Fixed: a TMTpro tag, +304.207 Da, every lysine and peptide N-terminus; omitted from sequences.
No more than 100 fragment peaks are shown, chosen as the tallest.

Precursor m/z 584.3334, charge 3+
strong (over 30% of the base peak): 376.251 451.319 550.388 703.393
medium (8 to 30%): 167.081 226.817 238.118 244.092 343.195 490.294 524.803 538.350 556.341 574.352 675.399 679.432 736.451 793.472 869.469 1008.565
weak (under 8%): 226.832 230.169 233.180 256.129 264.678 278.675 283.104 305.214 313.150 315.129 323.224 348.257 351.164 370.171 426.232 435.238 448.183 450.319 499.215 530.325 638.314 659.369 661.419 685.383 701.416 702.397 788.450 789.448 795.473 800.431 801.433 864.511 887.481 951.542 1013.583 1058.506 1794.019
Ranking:
1. APTEPSAGGEVK [0.99]
Chemical formula: C64[13C]14H129N15[15N]4O25 | Calculated monoisotopic mass: 1749.9758 Da | Error: +1.5 ppm | Share of listed intensity explained: 75% | Bonds covered: 10 of 11 | Precursor neutral mass: 1749.978 Da | Residues whose order the peaks leave open: P2-T3
Peak labels: int. PSA-H2O (238.12), int. GGE (244.09), int. PSA (256.13), whole tag (305.21), int. PSAG (313.15), int. AGGE (315.13), a1+ (348.26), int. PSAGG (370.17), b1+ (376.25), y1+ (451.32), int. PSAGGE (499.22), y8++ (524.80), y2+ (550.39), b3-H2O+ (556.34), b3+ (574.35), y3-H2O+ (661.42), a4+ (675.40), y3+ (679.43), b4-H2O+ (685.38), b4+ (703.39), y4+ (736.45), y5+ (793.47), y6+ (864.51), b6-H2O+ (869.47), b6+ (887.48), y7+ (951.54)

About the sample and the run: The protein sample was treated with trypsin for digestion. Run on Orbitrap Fusion Lumos.